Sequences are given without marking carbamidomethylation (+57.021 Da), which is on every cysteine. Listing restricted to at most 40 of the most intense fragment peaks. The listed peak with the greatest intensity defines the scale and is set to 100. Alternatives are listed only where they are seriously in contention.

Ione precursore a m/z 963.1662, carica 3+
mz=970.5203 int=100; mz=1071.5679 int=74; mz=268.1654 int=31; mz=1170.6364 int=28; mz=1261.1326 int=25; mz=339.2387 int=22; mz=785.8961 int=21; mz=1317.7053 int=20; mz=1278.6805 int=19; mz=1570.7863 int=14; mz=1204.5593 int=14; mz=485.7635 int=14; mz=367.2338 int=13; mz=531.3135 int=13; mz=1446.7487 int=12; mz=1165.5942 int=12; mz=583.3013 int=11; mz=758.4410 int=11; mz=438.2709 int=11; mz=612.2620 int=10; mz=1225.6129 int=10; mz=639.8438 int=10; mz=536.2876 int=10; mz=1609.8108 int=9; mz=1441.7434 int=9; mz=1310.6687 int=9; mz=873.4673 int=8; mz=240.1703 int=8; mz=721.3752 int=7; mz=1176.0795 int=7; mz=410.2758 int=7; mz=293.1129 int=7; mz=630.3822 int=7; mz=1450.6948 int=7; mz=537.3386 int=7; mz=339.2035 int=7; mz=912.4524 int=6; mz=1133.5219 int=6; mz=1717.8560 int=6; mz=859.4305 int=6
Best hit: GPLVAVDDRNQLYEFVTPDQVGDIVK (99%)
PTMs: none
Elemental formula: C129H203N33O42
Calculated monoisotopic mass: 2886.4763 Da
Organism: Synechocystis sp.
Order taken from the database: G1-L3, D7-Q11, G22-K26
Fragment annotation:
a3+ 240.17
b3+ 268.17
int. YE 293.11
a4+ 339.24
b4+ 367.23
a5+ 410.28
b5+ 438.27
y9++ 485.76
y5+ 531.31
y10++ 536.29
b6+ 537.34
b11++ 583.30
int. PDQVGD 612.26
y6+ 630.38
b12++ 639.84
b13++ 721.38
y7+ 758.44
b14++ 785.90
b15++ 859.43
y8+ 873.47
y9+ 970.52
y10+ 1071.57
b11+ 1165.59
y11+ 1170.64
y20++ 1176.08
y21++ 1225.61
y22++ 1261.13
b12+ 1278.68
y23++ 1310.67
y12+ 1317.71
b13+ 1441.74
y13+ 1446.75
b14+ 1570.79
y14+ 1609.81
b15+ 1717.86

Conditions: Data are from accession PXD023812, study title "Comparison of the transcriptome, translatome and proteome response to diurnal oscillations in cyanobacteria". Sample from Synechocystis sp. PCC 6803 substr. GT-I. Experimental condition: strain: PCC 6803 substrain GT-I; material: cells; medium: BG-11; setting: turbidostat photobioreactor, artificial day-night light regime, 7% CO2. The protein sample was treated with trypsin for digestion. Acquired on Q Exactive HF with HCD.